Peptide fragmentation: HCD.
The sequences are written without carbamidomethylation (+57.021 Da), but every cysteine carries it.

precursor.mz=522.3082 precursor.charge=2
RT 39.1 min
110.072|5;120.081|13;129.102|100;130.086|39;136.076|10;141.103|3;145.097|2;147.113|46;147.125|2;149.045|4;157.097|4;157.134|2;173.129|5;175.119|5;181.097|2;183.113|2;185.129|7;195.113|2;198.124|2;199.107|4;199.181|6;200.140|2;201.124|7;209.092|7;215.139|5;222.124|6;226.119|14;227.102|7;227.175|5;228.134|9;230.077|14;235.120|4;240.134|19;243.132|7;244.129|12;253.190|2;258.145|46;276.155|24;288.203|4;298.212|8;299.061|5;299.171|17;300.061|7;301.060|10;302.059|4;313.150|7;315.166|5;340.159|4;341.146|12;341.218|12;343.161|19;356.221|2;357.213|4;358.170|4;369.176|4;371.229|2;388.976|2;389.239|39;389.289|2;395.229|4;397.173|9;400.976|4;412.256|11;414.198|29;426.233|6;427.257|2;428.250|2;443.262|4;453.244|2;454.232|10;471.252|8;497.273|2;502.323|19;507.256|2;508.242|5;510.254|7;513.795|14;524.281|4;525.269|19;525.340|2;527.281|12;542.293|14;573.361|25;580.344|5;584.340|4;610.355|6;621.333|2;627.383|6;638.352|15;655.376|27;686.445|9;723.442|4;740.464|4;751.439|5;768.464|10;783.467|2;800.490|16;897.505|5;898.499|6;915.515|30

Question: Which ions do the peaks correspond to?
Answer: 147.113 is y1, 276.155 is y2, 389.239 is y3, 502.323 is y4, 573.361 is y5, 686.445 is y6, 800.490 is y7, 915.515 is y8, 244.129 is b2, 358.170 is b3, 471.252 is b4, 542.293 is b5, 655.376 is b6, 768.464 is b7, 897.505 is b8, 129.102 is y1-H2O, 130.086 is y1-NH3, 258.145 is y2-H2O, 371.229 is y3-H2O, 783.467 is y7-NH3, 226.119 is b2-H2O, 227.102 is b2-NH3, 340.159 is b3-H2O, 341.146 is b3-NH3, 453.244 is b4-H2O, 454.232 is b4-NH3, 524.281 is b5-H2O, 525.269 is b5-NH3, 638.352 is b6-NH3, 751.439 is b7-NH3, 443.262 is a4, 627.383 is a6, 740.464 is a7, 513.795 is prec-NH3^2+, 157.134 is LA-CO internal, 185.129 is LA internal, 199.181 is IL-CO internal, 200.140 is NL-CO internal, 215.139 is LE-CO internal, 227.175 is IL internal, 228.134 is NL internal, 230.077 is DN internal, 243.132 is LE internal, 298.212 is LAI internal, 299.171 is NLA internal, 343.161 is DNL internal, 356.221 is ILE internal, 412.256 is NLAI internal, 414.198 is DNLA internal, 427.257 is AILE internal

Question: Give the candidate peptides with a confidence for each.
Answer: KDNLAILEK
Confidence: 99%
Runners-up: none close

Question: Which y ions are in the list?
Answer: y1, y2, y3, y4, y5, y6, y7 and y8.

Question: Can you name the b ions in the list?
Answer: b2, b3, b4, b5, b6, b7 and b8.